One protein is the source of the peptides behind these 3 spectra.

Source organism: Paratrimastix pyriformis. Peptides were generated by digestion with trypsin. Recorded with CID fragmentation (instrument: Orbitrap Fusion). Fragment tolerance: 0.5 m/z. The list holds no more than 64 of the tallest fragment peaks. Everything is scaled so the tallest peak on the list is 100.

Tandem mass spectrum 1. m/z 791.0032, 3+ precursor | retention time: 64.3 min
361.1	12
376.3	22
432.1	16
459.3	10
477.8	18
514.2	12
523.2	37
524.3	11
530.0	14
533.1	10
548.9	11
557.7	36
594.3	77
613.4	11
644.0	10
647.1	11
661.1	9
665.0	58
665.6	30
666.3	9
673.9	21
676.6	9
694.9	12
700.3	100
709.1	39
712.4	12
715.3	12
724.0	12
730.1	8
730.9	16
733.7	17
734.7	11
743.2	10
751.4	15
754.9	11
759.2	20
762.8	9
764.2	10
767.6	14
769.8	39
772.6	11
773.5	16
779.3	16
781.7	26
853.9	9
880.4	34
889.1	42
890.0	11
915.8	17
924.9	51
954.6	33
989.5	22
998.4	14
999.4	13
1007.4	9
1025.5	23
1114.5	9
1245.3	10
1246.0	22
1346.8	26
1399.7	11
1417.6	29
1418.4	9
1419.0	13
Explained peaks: 700.3: b(10)-H2O(2+); 594.3: y(3); 665.0: b(9)-H2O(2+); 924.9: b(14)(2+); 709.1: b(10)(2+); 523.2: y(2); 557.7: b(7)(2+); 880.4: b(13)-H2O(2+); 954.6: y(6); 1417.6: b(10); 1025.5: y(7); 989.5: b(15)-H2O(2+); 376.3: y(1); 673.9: b(9)(2+); 477.8: y(6)(2+); 998.4: b(15)(2+); 524.3: y(2) 13C; 1245.3: b(8); 853.9: b(12)(2+); 1007.4: y(7)-H2O; 1114.5: b(7)
Possible identities: {"(tmt)-STC(cam)NM(ox)C(cam)DMTAC(cam)EAAM(ox)K(tmt)": "95%"}

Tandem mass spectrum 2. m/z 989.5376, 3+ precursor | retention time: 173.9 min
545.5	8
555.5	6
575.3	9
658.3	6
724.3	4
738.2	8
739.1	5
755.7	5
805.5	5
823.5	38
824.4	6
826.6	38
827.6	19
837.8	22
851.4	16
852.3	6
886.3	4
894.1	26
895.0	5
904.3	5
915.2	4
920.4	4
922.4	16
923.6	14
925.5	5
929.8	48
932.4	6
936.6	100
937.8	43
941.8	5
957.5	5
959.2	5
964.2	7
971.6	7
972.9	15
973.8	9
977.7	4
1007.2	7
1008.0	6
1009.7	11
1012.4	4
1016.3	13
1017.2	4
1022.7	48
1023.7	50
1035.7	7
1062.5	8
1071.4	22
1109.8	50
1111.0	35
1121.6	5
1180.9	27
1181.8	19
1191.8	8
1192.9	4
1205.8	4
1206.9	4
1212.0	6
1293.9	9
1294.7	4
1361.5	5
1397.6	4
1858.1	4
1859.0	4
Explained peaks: 936.6: b(6); 1109.8: y(11); 929.8: b(15)(2+); 1022.7: y(10); 826.6: y(8); 823.5: b(5); 1111.0: y(11) 13C; 1180.9: y(12); 894.1: b(14)(2+); 1071.4: b(18)(2+); 837.8: b(13)(2+); 827.6: y(8) 13C; 1181.8: y(12) 13C; 851.4: y(16)-H2O(2+) or y(16)-NH3(2+); 972.9: b(16)(2+); 1016.3: y(20)(2+); 1293.9: y(13); 1191.8: b(9); 545.5: y(5); 964.2: b(16)-H2O(2+); 1007.2: y(20)-H2O(2+); 555.5: y(11)(2+); 824.4: b(5) 13C; 805.5: b(5)-H2O; 925.5: y(9); 1192.9: b(9) 13C; 1859.0: b(15) 13C; 724.3: b(4); 915.2: y(18)-H2O(2+); 1858.1: b(15)
Possible identities: {"(tmt)-IYMSVLPSAGM(ox)DYLASPVPALSLGLR": "99%"}

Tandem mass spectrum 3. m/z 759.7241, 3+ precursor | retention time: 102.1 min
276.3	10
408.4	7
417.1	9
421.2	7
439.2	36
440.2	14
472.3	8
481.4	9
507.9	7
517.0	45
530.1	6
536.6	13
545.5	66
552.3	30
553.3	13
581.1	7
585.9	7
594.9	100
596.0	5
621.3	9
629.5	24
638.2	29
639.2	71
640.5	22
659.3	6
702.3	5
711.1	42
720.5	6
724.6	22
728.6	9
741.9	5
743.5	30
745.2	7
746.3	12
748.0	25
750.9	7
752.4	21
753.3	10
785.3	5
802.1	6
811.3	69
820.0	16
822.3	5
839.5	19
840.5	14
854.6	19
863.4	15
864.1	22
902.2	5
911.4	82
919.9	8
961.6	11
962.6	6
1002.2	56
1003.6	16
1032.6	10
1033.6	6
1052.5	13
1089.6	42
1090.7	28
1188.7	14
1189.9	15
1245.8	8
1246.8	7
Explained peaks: 594.9: y(10)(2+) or b(11)(2+); 639.2: y(5); 545.5: b(10)(2+); 517.0: b(9)(2+); 711.1: b(13)-H2O(2+); 1089.6: y(9) or b(10); 439.2: y(3); 552.3: y(4); 638.2: b(12)(2+); 629.5: b(12)-H2O(2+); 752.4: y(6); 854.6: b(16)-H2O(2+); 839.5: y(7); 820.0: b(15)(2+); 863.4: b(16)(2+); 440.2: y(3) 13C; 1188.7: y(10) or b(11); 553.3: y(4) 13C; 1052.5: b(19)(2+); 746.3: b(6); 961.6: b(8); 276.3: y(2); 1032.6: b(9); 753.3: y(6) 13C; 621.3: y(5)-H2O; 481.4: b(8)(2+); 1245.8: y(11); 919.9: b(17)(2+); 1246.8: y(11) 13C; 421.2: y(3)-H2O; 962.6: b(8) 13C; 530.1: b(4); 659.3: y(12)(2+); 1033.6: b(9) 13C; 822.3: y(7)-NH3
Possible identities: {"(tmt)-AASATDSQAGVSYSLSIYTR": "99%"}

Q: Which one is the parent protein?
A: Tenascin (PAPYR_951, A0ABQ8UT77).